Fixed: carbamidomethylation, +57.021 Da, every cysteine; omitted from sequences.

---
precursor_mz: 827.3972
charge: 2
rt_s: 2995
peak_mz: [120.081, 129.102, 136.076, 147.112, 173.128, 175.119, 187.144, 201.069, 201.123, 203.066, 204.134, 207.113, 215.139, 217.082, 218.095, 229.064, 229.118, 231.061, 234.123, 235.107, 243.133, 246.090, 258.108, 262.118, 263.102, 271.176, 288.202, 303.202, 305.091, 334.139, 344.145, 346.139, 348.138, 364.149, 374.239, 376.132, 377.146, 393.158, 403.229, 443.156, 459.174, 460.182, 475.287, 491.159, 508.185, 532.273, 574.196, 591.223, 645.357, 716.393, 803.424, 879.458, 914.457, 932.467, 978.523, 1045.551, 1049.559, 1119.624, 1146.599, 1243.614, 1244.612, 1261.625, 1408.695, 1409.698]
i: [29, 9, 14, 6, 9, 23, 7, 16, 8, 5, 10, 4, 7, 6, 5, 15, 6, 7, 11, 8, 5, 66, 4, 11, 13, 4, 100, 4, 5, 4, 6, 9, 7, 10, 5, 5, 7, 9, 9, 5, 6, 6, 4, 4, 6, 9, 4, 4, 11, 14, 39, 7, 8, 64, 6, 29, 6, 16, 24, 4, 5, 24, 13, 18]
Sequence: MNFDTIESAIEDIR
Confidence: confident, 99%
PTMs: none
Error: +5.0 ppm
Intensity explained: 79%
Cleavages seen: 12 of 13
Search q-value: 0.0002
From protein: Riboflavin biosynthesis protein RibBA (ribBA, A3DBL8)
Protein's organism: Acetivibrio thermocellus
Observed mass: 1652.780 Da
Stretches of unproven order: M1-N2
Peak annotations: immonium F 120.08; y1 175.12; internal TI-28 187.14; internal DI-28 201.12; internal TI 215.14; internal DT 217.08; a2 218.10; b2-17 229.06; internal DI 229.12; internal NF-28 234.12; internal FD-28 235.11; internal IE 243.13; b2 246.09; internal NF 262.12; internal FD 263.10; y2-17 271.18; y2 288.20; internal FDT-18 346.14; internal FDT 364.15; b3-17 376.13; internal NFD 377.15; b3 393.16; y3 403.23; b4-17 491.16; b4 508.19; y4 532.27; b5-18 591.22; y5 645.36; y6 716.39; y7 803.42; y8-18 914.46; y8 932.47; y9 1045.55; y10 1146.60; y11-18 1243.61; y11-18 isotope 1244.61; y11 1261.63; y12 1408.70; y12 isotope 1409.70
Apparently also in the isolation window: DDLDFAVEQFTAVGK/2 at m/z 827.90, with y1 147.11; y2 204.13; b2 231.06; y3 303.20; b3 344.15; y4 374.24; b4 459.17; y5 475.29; y8 879.46; y9 978.52; y10 1049.56

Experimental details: Protease: trypsin. Acquisition details: instrument Q Exactive, fragmentation HCD.